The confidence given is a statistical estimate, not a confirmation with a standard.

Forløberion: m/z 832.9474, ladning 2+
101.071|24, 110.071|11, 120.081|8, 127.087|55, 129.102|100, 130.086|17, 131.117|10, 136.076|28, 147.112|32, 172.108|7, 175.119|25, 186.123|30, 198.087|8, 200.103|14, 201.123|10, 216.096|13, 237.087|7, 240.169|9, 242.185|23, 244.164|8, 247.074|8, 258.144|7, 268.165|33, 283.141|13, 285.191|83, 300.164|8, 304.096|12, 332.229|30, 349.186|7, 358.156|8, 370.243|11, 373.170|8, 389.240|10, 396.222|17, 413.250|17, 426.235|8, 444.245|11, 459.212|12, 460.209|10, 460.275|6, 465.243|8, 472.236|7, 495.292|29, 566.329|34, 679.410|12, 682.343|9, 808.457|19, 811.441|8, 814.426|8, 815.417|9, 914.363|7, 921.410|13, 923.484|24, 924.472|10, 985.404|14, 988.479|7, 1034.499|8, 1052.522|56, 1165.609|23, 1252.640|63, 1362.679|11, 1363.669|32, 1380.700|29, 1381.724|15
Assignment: (+43.01)-LKQSIEDEIAYGKK
Estimated probability: 0.45
Alternatives: LK(+43.01)QSIEDEIAYGKK, probability 0.45
These differ only in where the modification sits.
Neutral mass: 1663.880 Da
Assignments (best match):
101.071|24 "imm Q", 110.071|11 "unassigned", 120.081|8 "unassigned", 127.087|55 "unassigned", 129.102|100 "a1", 130.086|17 "y1-NH3", 131.117|10 "unassigned", 136.076|28 "imm Y", 147.112|32 "y1", 172.108|7 "unassigned", 175.119|25 "unassigned", 186.123|30 "int(GK)", 198.087|8 "int(QS-H2O)", 200.103|14 "unassigned", 201.123|10 "int(SI)", 216.096|13 "int(QS)", 237.087|7 "unassigned", 240.169|9 "unassigned", 242.185|23 "unassigned", 244.164|8 "unassigned", 247.074|8 "unassigned", 258.144|7 "unassigned", 268.165|33 "b2-NH3", 283.141|13 "unassigned", 285.191|83 "b2", 300.164|8 "unassigned", 304.096|12 "unassigned", 332.229|30 "y3", 349.186|7 "int(YGK)", 358.156|8 "unassigned", 370.243|11 "unassigned", 373.170|8 "unassigned", 389.240|10 "unassigned", 396.222|17 "b3-NH3", 413.250|17 "b3", 426.235|8 "unassigned", 444.245|11 "unassigned", 459.212|12 "unassigned", 460.209|10 "unassigned", 460.275|6 "unassigned", 465.243|8 "unassigned", 472.236|7 "unassigned", 495.292|29 "y4", 566.329|34 "y5", 679.410|12 "y6", 682.343|9 "y12-NH3++", 808.457|19 "y7", 811.441|8 "unassigned", 814.426|8 "unassigned", 815.417|9 "unassigned", 914.363|7 "unassigned", 921.410|13 "unassigned", 923.484|24 "y8", 924.472|10 "unassigned", 985.404|14 "unassigned", 988.479|7 "unassigned", 1034.499|8 "unassigned", 1052.522|56 "y9", 1165.609|23 "y10", 1252.640|63 "y11", 1362.679|11 "y12-H2O", 1363.669|32 "y12-NH3", 1380.700|29 "y12", 1381.724|15 "unassigned"

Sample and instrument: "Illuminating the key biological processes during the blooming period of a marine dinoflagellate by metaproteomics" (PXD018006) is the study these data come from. The sample material stems from Prorocentrum donghaiense. Conditions of this sample: material: cells (field phytoplankton); setting: coastal sea, dinoflagellate bloom area; extract: tryptic peptides, high-pH reversed-phase fraction. Cleaved with trypsin. Mass spectrometer: Q Exactive HF. Fragmentation method: HCD.